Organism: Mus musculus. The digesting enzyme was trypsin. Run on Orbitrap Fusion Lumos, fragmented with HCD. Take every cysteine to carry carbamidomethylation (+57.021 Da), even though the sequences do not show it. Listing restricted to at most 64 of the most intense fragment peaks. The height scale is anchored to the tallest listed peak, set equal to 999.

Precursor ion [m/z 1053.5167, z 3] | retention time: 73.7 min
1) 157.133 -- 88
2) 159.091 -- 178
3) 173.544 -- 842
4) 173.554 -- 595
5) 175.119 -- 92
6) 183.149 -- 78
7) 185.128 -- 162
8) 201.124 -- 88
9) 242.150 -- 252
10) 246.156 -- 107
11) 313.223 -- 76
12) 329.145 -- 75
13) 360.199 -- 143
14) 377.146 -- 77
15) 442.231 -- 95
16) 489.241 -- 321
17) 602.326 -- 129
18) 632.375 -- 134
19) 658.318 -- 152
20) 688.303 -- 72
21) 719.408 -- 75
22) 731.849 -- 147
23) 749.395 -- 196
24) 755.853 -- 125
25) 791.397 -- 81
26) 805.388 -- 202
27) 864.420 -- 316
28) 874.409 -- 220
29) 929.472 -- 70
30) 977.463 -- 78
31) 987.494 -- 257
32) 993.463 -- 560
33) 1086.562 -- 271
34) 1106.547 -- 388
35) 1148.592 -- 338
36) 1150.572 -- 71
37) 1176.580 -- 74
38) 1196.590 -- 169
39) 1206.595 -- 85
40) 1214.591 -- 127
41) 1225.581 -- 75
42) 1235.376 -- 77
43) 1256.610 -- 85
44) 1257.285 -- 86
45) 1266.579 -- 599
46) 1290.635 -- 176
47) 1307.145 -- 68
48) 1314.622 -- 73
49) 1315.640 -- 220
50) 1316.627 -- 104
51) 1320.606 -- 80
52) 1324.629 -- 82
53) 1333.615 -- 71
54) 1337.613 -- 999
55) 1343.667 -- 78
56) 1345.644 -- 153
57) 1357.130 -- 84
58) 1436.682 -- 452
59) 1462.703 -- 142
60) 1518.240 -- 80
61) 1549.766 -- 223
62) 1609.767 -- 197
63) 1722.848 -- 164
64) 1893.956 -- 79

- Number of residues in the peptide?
  Residues: 26.

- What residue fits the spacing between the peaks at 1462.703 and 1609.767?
  Subtraction gives 147.064, which matches the residue mass of phenylalanine (F) (147.068).

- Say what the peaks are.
  - 175.12: y(1)
- 246.16: y(2)
- 329.15: internal VND
- 360.20: y(3)
- 377.15: internal NDF
- 442.23: internal LVND
- 489.24: y(4)
- 602.33: y(5)
- 658.32: b(11)(2+)
- 688.30: b(5)
- 731.85: b(12)(2+)
- 749.40: y(6)
- 805.39: b(13)(2+)
- 864.42: y(7)
- 874.41: b(7)
- 987.49: b(8)
- 993.46: y(8)
- 1086.56: b(9)
- 1106.55: y(9)
- 1266.58: y(10)
- 1315.64: b(11)
- 1337.61: y(11)
- 1436.68: y(12)
- 1462.70: b(12)
- 1549.77: y(13)
- 1609.77: b(13)
- 1722.85: b(14)

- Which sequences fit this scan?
  1. LRECESVLVNDFFLVACLEDFIENAR | 99%

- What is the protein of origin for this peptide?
  Eukaryotic translation initiation factor 3 subunit E (Eif3e, P60229), residues 312 to 337.

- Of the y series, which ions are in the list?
  y1, y2, y3, y4, y5, y6, y7, y8, y9, y10, y11, y12 and y13.

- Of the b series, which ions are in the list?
  b5, b7, b8, b9, b11, b12, b13 and b14.

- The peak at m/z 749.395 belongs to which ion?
  The signal at m/z 749.395 is annotated y(6): the last 6 residues (FIENAR), charge 1+.